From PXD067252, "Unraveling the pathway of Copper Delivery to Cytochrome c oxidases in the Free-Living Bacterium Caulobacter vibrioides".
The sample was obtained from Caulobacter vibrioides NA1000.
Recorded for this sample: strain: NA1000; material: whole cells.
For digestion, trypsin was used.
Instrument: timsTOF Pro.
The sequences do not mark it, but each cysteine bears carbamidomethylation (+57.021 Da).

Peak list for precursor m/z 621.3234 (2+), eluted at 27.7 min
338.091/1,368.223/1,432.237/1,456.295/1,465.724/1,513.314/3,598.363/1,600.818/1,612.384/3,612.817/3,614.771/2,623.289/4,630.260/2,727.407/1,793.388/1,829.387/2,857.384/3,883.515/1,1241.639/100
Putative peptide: GWDRDVGAPLR 0.90
Modifications: none; Molecular formula: C54H84N18O16; Mass error: +0.8 ppm; Matched intensity: 89%; Bond coverage: 6 of 10; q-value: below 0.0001; Precursor neutral mass: 1240.632 Da; Order taken from the database: G1-D3, P9-R11
Marked peaks:
  456.30 y4
  513.31 y5
  612.38 y6
  727.41 y7
  883.52 y8
  630.26 b5
  857.38 b8
  368.22 y3-NH3
  612.82 prec-NH3++
  1241.64 prec